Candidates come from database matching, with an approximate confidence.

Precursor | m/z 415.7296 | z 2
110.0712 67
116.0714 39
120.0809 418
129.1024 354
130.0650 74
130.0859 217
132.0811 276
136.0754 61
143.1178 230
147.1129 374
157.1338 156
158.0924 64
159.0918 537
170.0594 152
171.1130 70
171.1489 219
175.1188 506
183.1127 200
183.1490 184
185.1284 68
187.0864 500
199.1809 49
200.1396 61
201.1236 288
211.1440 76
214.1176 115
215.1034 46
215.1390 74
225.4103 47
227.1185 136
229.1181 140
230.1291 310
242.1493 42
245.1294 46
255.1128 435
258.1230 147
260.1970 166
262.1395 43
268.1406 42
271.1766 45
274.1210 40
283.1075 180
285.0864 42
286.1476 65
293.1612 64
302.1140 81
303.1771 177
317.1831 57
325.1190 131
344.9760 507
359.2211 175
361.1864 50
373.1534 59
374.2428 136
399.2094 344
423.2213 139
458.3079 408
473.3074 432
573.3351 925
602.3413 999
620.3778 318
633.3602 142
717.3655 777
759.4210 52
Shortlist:
1. AWDVALR | probable, 85%
Chemical formula: C38H59N11O10; Mass error: +0.0 ppm; Share of listed intensity explained: 23%; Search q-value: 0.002; Taxon: Solanum lycopersicum; Neutral mass: 829.445 Da; Residues the ladder does not order: V4-L6
Fragment assignments: y1-NH3 158.0924, W immonium 159.0918, y1 175.1188, a2 230.1291, b2 258.1230, y2-NH3 271.1766, b3 373.1534, y4 458.3079, y5 573.3351, y6 759.4210

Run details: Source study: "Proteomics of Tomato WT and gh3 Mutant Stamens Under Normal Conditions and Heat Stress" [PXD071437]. Derived from Solanum lycopersicum. Sample details: strain: Micro-Tom; material: stamens from 10 mm floral buds. Protease used: trypsin. Acquisition was done on Q Exactive.